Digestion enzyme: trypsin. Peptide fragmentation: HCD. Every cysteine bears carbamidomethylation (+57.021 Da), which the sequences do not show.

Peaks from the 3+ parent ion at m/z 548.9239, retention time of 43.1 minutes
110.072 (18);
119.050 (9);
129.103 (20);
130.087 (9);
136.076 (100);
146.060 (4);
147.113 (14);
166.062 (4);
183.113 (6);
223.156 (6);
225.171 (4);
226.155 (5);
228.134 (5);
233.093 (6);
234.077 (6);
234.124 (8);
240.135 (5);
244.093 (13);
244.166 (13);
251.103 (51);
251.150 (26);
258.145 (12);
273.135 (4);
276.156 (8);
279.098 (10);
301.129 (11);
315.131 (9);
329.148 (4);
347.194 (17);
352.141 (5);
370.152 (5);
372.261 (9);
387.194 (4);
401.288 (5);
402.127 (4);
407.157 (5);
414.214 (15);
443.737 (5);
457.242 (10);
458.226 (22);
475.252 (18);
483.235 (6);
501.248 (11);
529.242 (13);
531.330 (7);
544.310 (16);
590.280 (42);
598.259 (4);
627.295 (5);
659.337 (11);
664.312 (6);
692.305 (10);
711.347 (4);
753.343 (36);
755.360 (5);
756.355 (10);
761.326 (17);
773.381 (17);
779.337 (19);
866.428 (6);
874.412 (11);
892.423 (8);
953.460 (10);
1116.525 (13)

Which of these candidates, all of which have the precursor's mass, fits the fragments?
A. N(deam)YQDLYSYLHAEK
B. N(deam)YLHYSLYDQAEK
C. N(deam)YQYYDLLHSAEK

The answer is N(deam)YLHYSLYDQAEK, option B.

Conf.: 99%
Peak labels: y1 147.11, y2 276.16, y3 347.19, y4 475.25, y5 590.28, y6 753.34, y7 866.43, y8 953.46, y9 1116.53, y10++ 627.30, b2 279.10, b4 529.24, b5 692.31, b6 779.34, b7 892.42, y1-H2O 129.10, y1-NH3 130.09, y2-H2O 258.15, y4-H2O 457.24, y4-NH3 458.23, b6-H2O 761.33, b7-H2O 874.41, a2 251.10, a4 501.25, a5 664.31, int(LH-CO) 223.16, int(DQ) 244.09, int(LH) 251.15, int(HY-CO) 273.14, int(HY) 301.13, int(DQA) 315.13, int(QAE) 329.15, int(YDQ) 407.16, int(YLH) 414.21, H immonium 110.07, Y immonium 136.08